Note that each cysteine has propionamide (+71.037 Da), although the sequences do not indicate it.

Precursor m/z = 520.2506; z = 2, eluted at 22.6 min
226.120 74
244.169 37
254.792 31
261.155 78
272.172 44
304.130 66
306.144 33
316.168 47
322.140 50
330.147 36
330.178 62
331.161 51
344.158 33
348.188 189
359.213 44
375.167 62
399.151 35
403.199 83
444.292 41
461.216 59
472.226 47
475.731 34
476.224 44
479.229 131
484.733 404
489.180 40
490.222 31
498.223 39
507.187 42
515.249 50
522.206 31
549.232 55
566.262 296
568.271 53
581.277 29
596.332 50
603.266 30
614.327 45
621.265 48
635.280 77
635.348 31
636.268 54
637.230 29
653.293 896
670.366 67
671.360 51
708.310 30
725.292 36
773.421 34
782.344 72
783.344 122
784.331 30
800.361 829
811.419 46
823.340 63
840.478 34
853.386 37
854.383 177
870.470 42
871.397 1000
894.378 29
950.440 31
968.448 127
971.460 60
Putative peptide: APAFSSMSNK, 0.99
Formula: C44H70N12O15S
Monoisotopic mass: 1038.4804 Da
Error: +6.0 ppm
Matched intensity: 73%
Bond coverage: 8 of 9
Precursor neutral mass: 1038.487 Da
Residues the ladder does not order: N9-K10
Peak labels:
| m/z | ion |
|---|---|
| 261.16 | y(2) |
| 304.13 | FSS-H2O internal |
| 306.14 | AFS internal |
| 316.17 | PAF internal |
| 322.14 | FSS internal |
| 330.18 | y(3)-H2O |
| 331.16 | y(3)-NH3 |
| 348.19 | y(3) |
| 403.20 | PAFS internal |
| 461.22 | y(4)-H2O |
| 479.23 | y(4) |
| 484.73 | y(9)++ |
| 549.23 | y(5)-NH3 |
| 566.26 | y(5) |
| 635.28 | y(6)-H2O |
| 636.27 | y(6)-NH3 |
| 653.29 | y(6) |
| 782.34 | y(7)-H2O |
| 783.34 | y(7)-NH3 |
| 800.36 | y(7) |
| 853.39 | y(8)-H2O |
| 871.40 | y(8) |
| 950.44 | y(9)-H2O |
| 968.45 | y(9) |

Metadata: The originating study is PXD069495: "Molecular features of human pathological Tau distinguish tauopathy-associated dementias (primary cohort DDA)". organism=Homo sapiens. Recorded for this sample: material: cerebral cortex; clinical group: Alzheimer disease; extract: sarkosyl-insoluble fraction. Digested with trypsin. The spectra were recorded on timsTOF Pro.